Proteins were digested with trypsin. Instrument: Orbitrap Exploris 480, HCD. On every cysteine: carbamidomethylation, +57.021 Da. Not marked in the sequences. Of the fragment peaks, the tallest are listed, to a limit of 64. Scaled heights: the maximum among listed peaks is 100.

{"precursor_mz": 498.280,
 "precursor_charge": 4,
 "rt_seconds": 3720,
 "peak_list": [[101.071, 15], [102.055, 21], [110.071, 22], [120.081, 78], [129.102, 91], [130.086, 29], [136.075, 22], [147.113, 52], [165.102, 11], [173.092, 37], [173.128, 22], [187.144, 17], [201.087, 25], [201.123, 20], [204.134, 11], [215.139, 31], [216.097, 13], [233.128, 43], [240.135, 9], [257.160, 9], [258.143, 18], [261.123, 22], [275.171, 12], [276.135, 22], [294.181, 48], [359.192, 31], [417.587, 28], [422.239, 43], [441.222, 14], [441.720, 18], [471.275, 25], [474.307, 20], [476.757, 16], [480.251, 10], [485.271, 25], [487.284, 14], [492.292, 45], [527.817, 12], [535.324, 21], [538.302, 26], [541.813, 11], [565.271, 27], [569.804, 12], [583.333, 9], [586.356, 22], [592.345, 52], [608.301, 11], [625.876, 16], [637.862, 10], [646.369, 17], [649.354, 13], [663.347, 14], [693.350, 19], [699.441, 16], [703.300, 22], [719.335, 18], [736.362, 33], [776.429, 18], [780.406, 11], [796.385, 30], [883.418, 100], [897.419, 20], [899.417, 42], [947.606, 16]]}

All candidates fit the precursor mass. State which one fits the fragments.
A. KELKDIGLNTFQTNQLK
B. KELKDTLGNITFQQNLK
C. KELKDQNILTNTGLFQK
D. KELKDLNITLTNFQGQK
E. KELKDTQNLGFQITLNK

C fits best.

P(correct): 0.99
Ion assignments: 129.102 -> y(1)-H2O+, 120.081 -> imm(F), 592.345 -> y(5)+, 147.113 -> y(1)+, 422.239 -> y(3)+, 130.086 -> y(1)-NH3+, 485.271 -> b(8)++, 535.324 -> y(4)+, 102.055 -> imm(E), 776.429 -> b(14)-NH3++, 258.143 -> b(2)+, 476.757 -> b(8)-NH3++, 101.071 -> imm(Q), 649.354 -> b(11)++, 275.171 -> y(2)+, 541.813 -> b(9)++, 240.135 -> b(2)-H2O+, 583.333 -> b(10)-H2O++, 257.160 -> y(2)-H2O+
Probable co-eluting peptide: EIHITSLLVKPDK [z=3] - 359.192 -> y(3)+, 487.284 -> y(4)+, 586.356 -> y(5)+, 699.441 -> y(6)+